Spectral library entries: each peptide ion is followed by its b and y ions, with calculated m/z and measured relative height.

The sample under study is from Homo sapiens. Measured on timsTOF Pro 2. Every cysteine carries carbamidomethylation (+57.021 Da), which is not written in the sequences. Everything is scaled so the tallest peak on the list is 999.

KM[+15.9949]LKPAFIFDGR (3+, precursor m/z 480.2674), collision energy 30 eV
347.1674, 507 (y3)
389.2217, 516 (b3)
473.2831, 999 (b8++)
494.2358, 616 (y4)
517.3167, 294 (b4)
525.7902, 682 (y9++)
607.3198, 800 (y5)
655.8499, 843 (y11++)
685.4066, 223 (b6)
754.3882, 578 (y6)
825.4254, 289 (y7)
832.4750, 507 (b7)
922.4781, 322 (y8)

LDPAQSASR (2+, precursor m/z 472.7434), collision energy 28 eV
420.2201, 369 (y4)
525.2667, 283 (b5)
548.2787, 684 (y5)
619.3158, 977 (y6)
716.3686, 999 (y7)
831.3955, 540 (y8)

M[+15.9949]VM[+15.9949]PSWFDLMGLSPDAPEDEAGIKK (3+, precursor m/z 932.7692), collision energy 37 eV
247.1111, 999 (b2)
394.1465, 613 (b3)
493.7613, 999 (y9++)
635.3197, 778 (y12++)
645.3930, 266 (y6)
678.8357, 955 (y13++)
763.8885, 639 (y15++)
1016.9984, 487 (y19++)
1057.5524, 632 (y10)
1110.0381, 613 (y20++)
1139.4900, 632 (b9)
1172.5793, 702 (y11)
1202.0804, 734 (y22++)
1269.6321, 449 (y12)
1356.6642, 525 (y13)

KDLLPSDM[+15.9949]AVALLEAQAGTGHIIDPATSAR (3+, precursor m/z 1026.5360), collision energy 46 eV
470.2973, 500 (b4)
602.3256, 999 (y6)
648.3387, 697 (y13++)
769.4091, 81 (b7)
847.9265, 523 (y17++)
904.4685, 801 (y18++)
987.4816, 900 (b9)
996.5291, 523 (y20++)
1046.0632, 389 (y21++)
1238.6412, 656 (b24++)

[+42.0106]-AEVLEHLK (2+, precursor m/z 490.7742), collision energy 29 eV
397.2558, 999 (y3)
584.2926, 392 (b5)
639.3824, 710 (y5)
738.4509, 429 (y6)
834.4356, 843 (b7)

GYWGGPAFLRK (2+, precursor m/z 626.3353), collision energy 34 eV
407.1714, 599 (b3)
464.1928, 367 (b4)
521.2143, 481 (b5)
563.3664, 511 (y4)
634.4035, 511 (y5)
731.4563, 294 (y6)
788.4777, 419 (y7)
845.4992, 999 (y8)
1031.5785, 330 (y9)
1105.5577, 470 (b10)

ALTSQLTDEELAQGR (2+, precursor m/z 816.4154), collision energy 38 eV
232.1404, 373 (y2)
286.1761, 596 (b3)
360.1990, 279 (y3)
431.2361, 294 (y4)
501.2668, 622 (b5)
544.3202, 388 (y5)
614.3508, 354 (b6)
673.3628, 999 (y6)
715.3985, 441 (b7)
802.4053, 599 (y7)
830.4254, 645 (b8)
917.4323, 290 (y8)
959.4680, 419 (b9)
1018.4800, 716 (y9)
1131.5641, 204 (y10)
1201.5947, 370 (b11)
1259.6227, 94 (y11)
1272.6318, 317 (b12)
1346.6547, 328 (y12)
1400.6903, 230 (b13)
1447.7023, 370 (y13)

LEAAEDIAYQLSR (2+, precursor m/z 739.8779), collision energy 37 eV
243.1339, 647 (b2)
262.1510, 210 (y2)
314.1711, 510 (b3)
375.2350, 668 (y3)
385.2082, 286 (b4)
503.2936, 412 (y4)
514.2507, 356 (b5)
629.2777, 999 (b6)
666.3569, 705 (y5)
737.3940, 959 (y6)
742.3618, 484 (b7)
813.3989, 298 (b8)
850.4781, 307 (y7)
965.5051, 571 (y8)
976.4622, 242 (b9)
1094.5476, 619 (y9)
1104.5208, 210 (b10)
1165.5848, 394 (y10)
1217.6049, 140 (b11)
1236.6219, 610 (y11)
1304.6368, 54 (b12)
1365.6644, 112 (y12)

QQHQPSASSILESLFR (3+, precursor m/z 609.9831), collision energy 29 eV
522.2419, 844 (b4)
522.3035, 915 (y4)
526.2928, 999 (y9++)
651.3461, 802 (y5)
764.4301, 338 (y6)
864.3959, 746 (b8)
877.5142, 310 (y7)
951.4279, 331 (b9)
1064.5120, 70 (b10)